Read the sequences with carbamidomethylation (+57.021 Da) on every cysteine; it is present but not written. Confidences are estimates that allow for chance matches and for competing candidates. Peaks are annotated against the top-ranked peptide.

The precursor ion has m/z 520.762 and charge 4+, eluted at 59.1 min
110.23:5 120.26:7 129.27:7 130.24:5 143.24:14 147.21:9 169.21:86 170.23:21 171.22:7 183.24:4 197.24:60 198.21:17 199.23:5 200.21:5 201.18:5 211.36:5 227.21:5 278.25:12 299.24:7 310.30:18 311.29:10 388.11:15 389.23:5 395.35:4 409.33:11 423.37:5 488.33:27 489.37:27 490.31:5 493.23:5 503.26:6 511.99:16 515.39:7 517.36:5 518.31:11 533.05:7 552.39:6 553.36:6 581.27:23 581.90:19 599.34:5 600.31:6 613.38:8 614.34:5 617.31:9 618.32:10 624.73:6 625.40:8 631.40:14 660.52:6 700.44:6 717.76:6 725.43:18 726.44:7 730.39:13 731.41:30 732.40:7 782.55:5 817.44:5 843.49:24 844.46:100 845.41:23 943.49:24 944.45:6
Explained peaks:
* 110.23 = immonium H
* 120.26 = immonium F
* 143.24 = a2
* 147.21 = y1
* 299.24 = b3
* 388.11 = y10+++
* 489.37 = a5
* 515.39 = y4
* 517.36 = b5
* 533.05 = y9++
* 581.27 = y10++
* 618.32 = a6
* 660.52 = y12++
* 725.43 = y6
* 726.44 = y6 iso1
* 782.55 = y14++
* 844.46 = y7-H2O
* 845.41 = y7-H2O iso1
Rank 1: GLQFAEDASPMAHPIRPDK (confidence 0.99)
Elemental formula: C91H142N26O28S
Matched intensity: 34%
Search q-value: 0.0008
Order taken from the database: G1-Q3, F4-A5, E6-D7, A8-S9, M11-H13, P14-I15, R16-D18

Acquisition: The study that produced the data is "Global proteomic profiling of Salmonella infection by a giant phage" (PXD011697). This sample is of Salmonella phage SPN3US origin. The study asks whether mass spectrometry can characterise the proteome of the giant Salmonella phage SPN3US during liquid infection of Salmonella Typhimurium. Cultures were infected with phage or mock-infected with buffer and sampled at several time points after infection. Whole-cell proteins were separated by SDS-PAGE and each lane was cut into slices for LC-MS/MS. Conditions of this sample: material: cells; medium: M9CA medium with glucose. Protease used: trypsin. Acquisition instrument: Orbitrap Fusion Lumos. The fragment scans are low resolution (about ±0.5 m/z).